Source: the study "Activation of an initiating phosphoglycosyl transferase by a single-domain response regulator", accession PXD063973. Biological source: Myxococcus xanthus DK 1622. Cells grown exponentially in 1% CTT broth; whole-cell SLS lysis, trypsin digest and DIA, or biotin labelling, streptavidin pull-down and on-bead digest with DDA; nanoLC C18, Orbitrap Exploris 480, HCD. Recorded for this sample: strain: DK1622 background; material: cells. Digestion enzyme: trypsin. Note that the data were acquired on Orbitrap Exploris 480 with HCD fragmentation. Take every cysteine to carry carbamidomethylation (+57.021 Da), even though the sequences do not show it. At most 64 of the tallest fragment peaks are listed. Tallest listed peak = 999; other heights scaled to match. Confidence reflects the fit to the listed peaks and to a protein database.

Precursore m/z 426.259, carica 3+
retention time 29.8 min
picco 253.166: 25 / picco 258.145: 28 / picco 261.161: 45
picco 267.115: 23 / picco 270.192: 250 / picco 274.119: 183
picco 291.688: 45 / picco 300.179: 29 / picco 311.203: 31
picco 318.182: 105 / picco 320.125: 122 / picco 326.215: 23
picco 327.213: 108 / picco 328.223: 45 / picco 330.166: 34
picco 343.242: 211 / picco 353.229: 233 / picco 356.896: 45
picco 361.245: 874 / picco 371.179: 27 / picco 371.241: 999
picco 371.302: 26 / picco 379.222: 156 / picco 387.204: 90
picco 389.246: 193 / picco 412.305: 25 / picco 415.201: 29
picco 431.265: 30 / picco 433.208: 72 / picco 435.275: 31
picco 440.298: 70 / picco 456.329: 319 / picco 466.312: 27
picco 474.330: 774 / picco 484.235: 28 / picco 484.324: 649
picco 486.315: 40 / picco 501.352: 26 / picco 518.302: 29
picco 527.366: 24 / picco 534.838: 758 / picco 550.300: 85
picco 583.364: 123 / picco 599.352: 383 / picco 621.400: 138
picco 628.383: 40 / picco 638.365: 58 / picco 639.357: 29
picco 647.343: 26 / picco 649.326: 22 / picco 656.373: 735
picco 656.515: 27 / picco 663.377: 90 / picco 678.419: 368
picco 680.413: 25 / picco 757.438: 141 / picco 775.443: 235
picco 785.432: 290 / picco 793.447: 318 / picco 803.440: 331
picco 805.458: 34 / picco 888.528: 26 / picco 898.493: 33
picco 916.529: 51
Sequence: RLTLDGFILTK
Confidence: 99%
Calculated mass: 1275.7551 Da | Bond coverage: 7 of 10 | Order not fixed by the main ion series: R1-L2, L9-K11
Peak annotations:
371.24	b3
361.25	y3
474.33	y4
656.37	b6
484.32	b4
599.35	b5
678.42	y6
803.44	b7
456.33	a4
793.45	y7
785.43	b7-H2O
270.19	b2
775.44	y7-H2O
353.23	b3-H2O
343.24	a3
621.40	y5
320.13	int(DGF)
318.18	int(GFI)
433.21	int(LDGF)
638.37	b6-H2O
916.53	b8
261.16	int(FI)
328.22	int(LTL)
628.38	a6
330.17	int(TLD)
311.20	y5++
431.27	int(GFIL)
300.18	b5++
466.31	b4-H2O
888.53	y8-H2O
253.17	b2-NH3